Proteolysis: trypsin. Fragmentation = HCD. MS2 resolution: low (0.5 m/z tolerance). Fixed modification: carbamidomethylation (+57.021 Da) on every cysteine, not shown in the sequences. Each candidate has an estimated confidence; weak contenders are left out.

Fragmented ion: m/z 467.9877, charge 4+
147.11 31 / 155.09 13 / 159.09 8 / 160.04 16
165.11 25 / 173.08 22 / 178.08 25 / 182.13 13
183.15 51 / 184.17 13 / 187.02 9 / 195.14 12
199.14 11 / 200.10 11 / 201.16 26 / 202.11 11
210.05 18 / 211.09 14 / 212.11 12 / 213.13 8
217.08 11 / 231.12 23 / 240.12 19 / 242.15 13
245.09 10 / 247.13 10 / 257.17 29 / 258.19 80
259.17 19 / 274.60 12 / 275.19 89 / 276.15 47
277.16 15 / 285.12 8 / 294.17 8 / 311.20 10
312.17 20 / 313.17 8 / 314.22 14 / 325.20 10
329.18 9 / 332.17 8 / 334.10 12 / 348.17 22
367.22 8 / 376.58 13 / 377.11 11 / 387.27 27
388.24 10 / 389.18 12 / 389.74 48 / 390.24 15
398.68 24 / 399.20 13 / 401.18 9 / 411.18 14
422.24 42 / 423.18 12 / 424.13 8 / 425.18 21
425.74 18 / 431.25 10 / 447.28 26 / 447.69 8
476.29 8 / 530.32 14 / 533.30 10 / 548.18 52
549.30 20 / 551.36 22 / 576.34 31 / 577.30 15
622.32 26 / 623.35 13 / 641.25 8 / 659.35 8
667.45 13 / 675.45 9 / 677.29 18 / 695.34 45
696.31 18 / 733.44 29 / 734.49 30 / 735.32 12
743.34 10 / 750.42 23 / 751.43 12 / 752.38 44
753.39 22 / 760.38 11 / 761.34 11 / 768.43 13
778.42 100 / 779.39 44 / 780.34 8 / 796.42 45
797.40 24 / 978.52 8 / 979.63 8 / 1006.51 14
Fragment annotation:
- 147.11: y1
- 210.05: b4++
- 247.13: a2
- 257.17: y2-H2O or b2-H2O
- 258.19: y2-NH3
- 274.60: b5++
- 275.19: y2
- 332.17: b3
- 348.17: b6++
- 398.68: b7++
- 401.18: b4-H2O
- 422.24: y3
- 423.18: y3 13C
- 447.28: b8++
- 533.30: y4-H2O
- 548.18: b5
- 549.30: b5 13C
- 551.36: y4 or b10-H2O++
- 622.32: y5
- 623.35: y5 13C
- 677.29: b6-H2O
- 695.34: b6
- 696.31: b6 13C
- 750.42: y6
- 751.43: y6 13C
- 796.42: b7
- 797.40: b7 13C
- 978.52: a9
- 1006.51: b9
Proposed sequence: HHGSEFTPLLQAEFQK (prob. 99%)
Modified residues: none
Elemental formula: C85H125N23O25
Theoretical neutral mass: 1867.9217 Da
Error: -0.0 ppm
Share of listed intensity explained: 38%
Bonds covered: 12 of 15
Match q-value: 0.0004
Order taken from the database: H1-G3, A12-E13